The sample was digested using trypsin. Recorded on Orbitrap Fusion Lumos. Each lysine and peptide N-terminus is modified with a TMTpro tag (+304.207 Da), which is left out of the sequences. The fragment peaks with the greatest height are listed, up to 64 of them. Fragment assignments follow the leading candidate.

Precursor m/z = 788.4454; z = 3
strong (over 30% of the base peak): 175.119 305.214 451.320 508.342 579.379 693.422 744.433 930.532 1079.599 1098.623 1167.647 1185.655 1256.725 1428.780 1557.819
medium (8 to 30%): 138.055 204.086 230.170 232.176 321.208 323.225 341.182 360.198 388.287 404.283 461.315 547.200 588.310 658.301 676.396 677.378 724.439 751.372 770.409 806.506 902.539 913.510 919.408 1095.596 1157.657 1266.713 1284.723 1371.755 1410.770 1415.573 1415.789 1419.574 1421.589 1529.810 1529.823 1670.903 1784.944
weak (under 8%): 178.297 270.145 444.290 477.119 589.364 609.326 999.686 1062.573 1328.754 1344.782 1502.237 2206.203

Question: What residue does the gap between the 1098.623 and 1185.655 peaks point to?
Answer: Taking the difference yields 87.032, in agreement with serine (S), residue mass 87.032.

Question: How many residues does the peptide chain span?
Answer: 18 amino acid residues.

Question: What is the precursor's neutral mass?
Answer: The calculation (m/z − 1.00728) × 3 returns 2362.314 Da.

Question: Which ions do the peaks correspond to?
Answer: y1 +K = 451.320; y2 +G = 508.342; y3 +A = 579.379; y4 +N = 693.422; y5 +L = 806.506; y8 +SGE = 1079.599; b1 +R = 461.315; b4 +PAD = 744.433; b6 +VS = 930.532; b8 +PA = 1098.623; b9 +S = 1185.655; b10 +V = 1284.723; b11 +S = 1371.755; b12 +G = 1428.780; b13 +E = 1557.819; b14 +L = 1670.903; b15 +N = 1784.944; y4-NH3 = 676.396; y8-NH3 = 1062.573; y12-H2O = 1415.789; b6-NH3 = 913.510; b9-H2O = 1167.647; b10-H2O = 1266.713; b11-H2O(2+) = 677.378; b12-H2O = 1410.770; b13-H2O(2+) = 770.409; a6 = 902.539; a9 = 1157.657; a10 = 1256.725; a13 = 1529.823; whole tag = 305.214

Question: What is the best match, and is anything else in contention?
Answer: RPADVSPASVSGELNAGK
Posterior probability: 99%

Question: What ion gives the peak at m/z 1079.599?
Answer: The identity of the m/z 1079.599 peak is y8: the last 8 residues (SGELNAGK), charge 1+.

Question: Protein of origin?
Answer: Ubiquitin carboxyl-terminal hydrolase 8 (Usp8, Q80U87), residues 575 to 592.

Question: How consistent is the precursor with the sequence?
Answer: Against the calculated m/z of 788.4440, the error is +1.8 ppm.

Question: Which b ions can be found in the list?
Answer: b1, b4, b6, b8, b9, b10, b11, b12, b13, b14 and b15.